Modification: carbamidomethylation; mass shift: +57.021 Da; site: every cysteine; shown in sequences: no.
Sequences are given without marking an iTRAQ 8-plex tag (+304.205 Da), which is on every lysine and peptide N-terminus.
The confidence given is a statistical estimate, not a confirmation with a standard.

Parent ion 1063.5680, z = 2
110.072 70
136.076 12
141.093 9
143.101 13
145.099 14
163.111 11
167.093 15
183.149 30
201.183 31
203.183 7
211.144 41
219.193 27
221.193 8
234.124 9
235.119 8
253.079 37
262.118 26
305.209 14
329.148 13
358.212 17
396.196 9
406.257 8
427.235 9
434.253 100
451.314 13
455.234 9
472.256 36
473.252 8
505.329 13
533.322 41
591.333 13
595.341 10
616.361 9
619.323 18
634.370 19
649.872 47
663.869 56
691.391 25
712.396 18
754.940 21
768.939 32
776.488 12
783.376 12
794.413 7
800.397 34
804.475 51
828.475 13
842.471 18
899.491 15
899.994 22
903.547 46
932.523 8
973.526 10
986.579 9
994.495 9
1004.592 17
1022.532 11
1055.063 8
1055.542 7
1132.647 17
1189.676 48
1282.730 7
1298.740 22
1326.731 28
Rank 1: EVTGLVTQGHPLFNFY
P(correct): 99%
Precursor mass error: +3.0 ppm
Share of listed intensity explained: 69%
Bond coverage: 14 of 15
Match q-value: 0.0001
Protein's organism: Penaeus vannamei
Measured neutral mass: 2125.121 Da
Order not shown by the fragments: F15-Y16
Peaks accounted for: 110.072 [imm H], 136.076 [imm Y], 183.149 [internal PL-CO], 211.144 [internal PL], 234.124 [internal FN-CO], 235.119 [internal HP], 262.118 [internal FN], 329.148 [y2], 358.212 [internal PLF], 406.257 [a1], 434.253 [b1], 472.256 [internal PLFN], 505.329 [a2], 533.322 [b2], 616.361 [b3-H2O], 619.323 [internal PLFNF], 634.370 [b3], 663.869 [b10^2], 691.391 [b4], 712.396 [b11^2], 768.939 [b12^2], 783.376 [y6-NH3], 800.397 [y6], 804.475 [b5], 842.471 [b13^2], 899.491 [b14^2], 899.994 [b14^2 isotope], 903.547 [b6], 986.579 [b7-H2O], 1004.592 [b7], 1132.647 [b8], 1189.676 [b9], 1298.740 [a10], 1326.731 [b10]

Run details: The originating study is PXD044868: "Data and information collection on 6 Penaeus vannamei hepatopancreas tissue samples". The biological source of the sample is Penaeus vannamei. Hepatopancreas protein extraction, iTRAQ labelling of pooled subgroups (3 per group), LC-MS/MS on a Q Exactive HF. The sample: material: hepatopancreas; treatment: white spot syndrome virus infection; time: 12 h post infection. Peptides were generated by digestion with trypsin. Mass spectrometer: Q Exactive HF.